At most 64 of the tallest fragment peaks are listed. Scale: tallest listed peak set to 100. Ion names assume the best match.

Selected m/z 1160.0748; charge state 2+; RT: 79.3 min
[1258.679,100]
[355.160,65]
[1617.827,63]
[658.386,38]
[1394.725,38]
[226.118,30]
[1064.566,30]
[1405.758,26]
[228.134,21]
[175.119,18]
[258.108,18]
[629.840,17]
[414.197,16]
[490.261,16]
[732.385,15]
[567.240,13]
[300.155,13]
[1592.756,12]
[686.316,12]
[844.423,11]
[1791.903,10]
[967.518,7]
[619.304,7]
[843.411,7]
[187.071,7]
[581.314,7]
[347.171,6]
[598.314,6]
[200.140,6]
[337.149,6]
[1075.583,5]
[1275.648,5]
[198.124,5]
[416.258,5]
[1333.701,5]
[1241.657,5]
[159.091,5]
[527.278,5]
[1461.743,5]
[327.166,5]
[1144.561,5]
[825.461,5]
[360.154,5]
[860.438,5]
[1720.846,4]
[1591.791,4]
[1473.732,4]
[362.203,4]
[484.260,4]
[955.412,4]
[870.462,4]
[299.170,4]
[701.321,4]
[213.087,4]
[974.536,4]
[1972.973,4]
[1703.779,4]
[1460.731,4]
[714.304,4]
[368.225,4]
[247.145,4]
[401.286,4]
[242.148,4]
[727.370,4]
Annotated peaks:
y11 1258.679
int(PQE) 355.160
y14 1617.827
y5 658.386
int(QP) 226.118
y9 1064.566
y12 1405.758
y1 175.119
int(QE) 258.108
y11^2 629.840
int(PQEPD) 567.240
y8 967.518
y10^2 581.314
b3 347.171
int(PQE-18) 337.149
int(QP-28) 198.124
y3 416.258
y11-17 1241.657
int(PDF) 360.154
y7 870.462
b6 701.321
int(PD) 213.087
int(PQEPDF) 714.304
int(QL) 242.148
Proposed peptide: AFQPQEPDFPPPPPDLEQLR at M+1
Confidence: 90%
Modified residues: none
Chemical formula: C107H156N26O32
Explained intensity: 61%
Protein: Vinculin (VCL, P18206)
Protein positions: 834-853
Precursor neutral mass: 2318.135 Da (M+1 peak)
Residues whose order the peaks leave open: A1-Q3, P4-E6, P7-D8, P14-D15, L16-E17, Q18-L19

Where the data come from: The material is from Homo sapiens. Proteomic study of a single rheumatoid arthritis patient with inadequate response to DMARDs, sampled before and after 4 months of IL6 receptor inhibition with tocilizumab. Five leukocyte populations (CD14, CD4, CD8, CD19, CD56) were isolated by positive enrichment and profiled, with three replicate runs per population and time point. Conditions of this sample: clinical group: rheumatoid arthritis; material: CD8+ T cells; treatment: tocilizumab; time: 4 months; method: LC-MS/MS Q Exactive. Fragmentation technique: HCD.